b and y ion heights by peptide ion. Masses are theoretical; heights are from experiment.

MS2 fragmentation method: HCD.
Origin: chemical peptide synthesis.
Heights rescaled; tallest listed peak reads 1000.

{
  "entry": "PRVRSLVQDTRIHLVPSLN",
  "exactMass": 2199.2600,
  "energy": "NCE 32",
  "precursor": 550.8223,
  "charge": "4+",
  "ms2": [[133.061, 598, "y1"], [246.145, 69, "y2"], [254.161, 5, "b2"], [255.169, 5, "b4++"], [430.230, 63, "y4"], [436.921, 7, "b11+++"], [468.791, 5, "b8++"], [520.302, 152, "b13+++"], [526.304, 212, "b9++"], [557.997, 343, "b14+++"], [591.020, 794, "b15+++"], [596.363, 8, "b5"], [623.371, 120, "b16+++"], [642.382, 58, "y6"], [652.381, 1000, "b17+++"], [654.878, 11, "b11++"], [690.076, 265, "b18+++"], [711.420, 14, "b12++"], [779.950, 17, "b13++"], [836.492, 34, "b14++"], [886.026, 113, "b15++"], [978.068, 12, "b17++"]]
}

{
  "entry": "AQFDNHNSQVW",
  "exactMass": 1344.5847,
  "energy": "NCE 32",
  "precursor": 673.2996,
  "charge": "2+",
  "ms2": [[200.103, 703, "b2"], [205.097, 1000, "y1"], [304.166, 290, "y2"], [347.171, 60, "b3"], [457.691, 104, "b8++"], [521.720, 132, "b9++"], [713.300, 199, "b6"], [827.343, 206, "b7"], [914.375, 323, "b8"], [999.428, 92, "y8"], [1042.434, 646, "b9"], [1141.502, 270, "b10"], [1146.496, 235, "y9"]]
}

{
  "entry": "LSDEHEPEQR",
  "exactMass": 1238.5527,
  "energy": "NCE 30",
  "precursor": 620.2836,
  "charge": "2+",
  "ms2": [[175.119, 134, "y1"], [201.123, 31, "b2"], [303.178, 303, "y2"], [398.191, 301, "y6++"], [432.220, 24, "y3"], [445.193, 47, "b4"], [462.712, 242, "y7++"], [520.226, 320, "y8++"], [529.273, 1000, "y4"], [563.742, 550, "y9++"], [582.252, 244, "b5"], [658.315, 419, "y5"], [711.294, 419, "b6"], [795.374, 304, "y6"], [924.417, 33, "y7"], [937.390, 185, "b8"], [1039.444, 92, "y8"], [1065.448, 44, "b9"]]
}

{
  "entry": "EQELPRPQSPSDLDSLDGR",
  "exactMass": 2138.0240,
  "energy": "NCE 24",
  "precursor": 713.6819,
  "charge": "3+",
  "ms2": [[175.119, 7, "y1"], [232.140, 50, "y2"], [258.108, 71, "b2"], [347.167, 22, "y3"], [387.151, 67, "b3"], [388.201, 7, "y7++"], [460.251, 19, "y4"], [489.754, 6, "b8++"], [500.235, 28, "b4"], [533.270, 6, "b9++"], [537.757, 142, "y10++"], [547.283, 75, "y5"], [581.273, 38, "y11++"], [662.310, 112, "y6"], [693.828, 40, "y13++"], [753.389, 8, "b6"], [771.879, 28, "y14++"], [775.394, 38, "y7"], [820.405, 1000, "y15++"], [840.397, 6, "b15++"], [876.947, 122, "y16++"], [890.421, 30, "y8"], [941.469, 249, "y17++"], [977.453, 27, "y9"], [978.500, 25, "b8"], [1005.498, 6, "y18++"], [1065.532, 11, "b9"], [1074.506, 35, "y10"], [1161.538, 8, "y11"]]
}

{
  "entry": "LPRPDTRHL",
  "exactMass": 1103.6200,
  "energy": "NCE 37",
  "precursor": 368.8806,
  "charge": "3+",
  "ms2": [[132.102, 107, "y1"], [211.144, 13, "b2"], [263.658, 120, "y4++"], [269.161, 465, "y2"], [340.690, 38, "b6++"], [369.698, 71, "y6++"], [418.741, 44, "b7++"], [425.262, 74, "y3"], [447.749, 67, "y7++"], [487.270, 34, "b8++"], [496.275, 544, "y8++"], [526.310, 1000, "y4"], [579.325, 252, "b5"], [641.337, 75, "y5"], [680.373, 25, "b6"], [738.389, 604, "y6"]]
}

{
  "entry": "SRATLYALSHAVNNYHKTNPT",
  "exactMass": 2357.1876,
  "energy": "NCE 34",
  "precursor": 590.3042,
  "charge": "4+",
  "ms2": [[120.066, 684, "y1"], [217.118, 1000, "y2"], [315.178, 40, "b3"], [331.161, 44, "y3"], [346.690, 49, "b6++"], [349.185, 34, "y6++"], [382.208, 82, "b7++"], [416.225, 160, "b4"], [430.717, 22, "y7++"], [432.209, 24, "y4"], [465.897, 38, "y12+++"], [529.309, 583, "b5"], [550.796, 167, "b10++"], [556.281, 64, "y15+++"], [560.304, 69, "y5"], [586.315, 315, "b11++"], [594.294, 33, "y10++"], [600.304, 39, "b16+++"], [610.636, 34, "y16+++"], [629.812, 80, "y11++"], [635.849, 141, "b12++"], [643.003, 125, "b17+++"], [676.685, 358, "b18+++"], [692.373, 357, "b6"], [692.870, 214, "b13++"], [697.363, 128, "y6"], [698.342, 140, "y12++"], [714.699, 139, "b19+++"], [741.858, 102, "y13++"], [749.892, 157, "b14++"], [763.410, 475, "b7"], [798.400, 45, "y14++"], [831.423, 97, "b15++"], [876.494, 134, "b8"], [963.526, 198, "b9"]]
}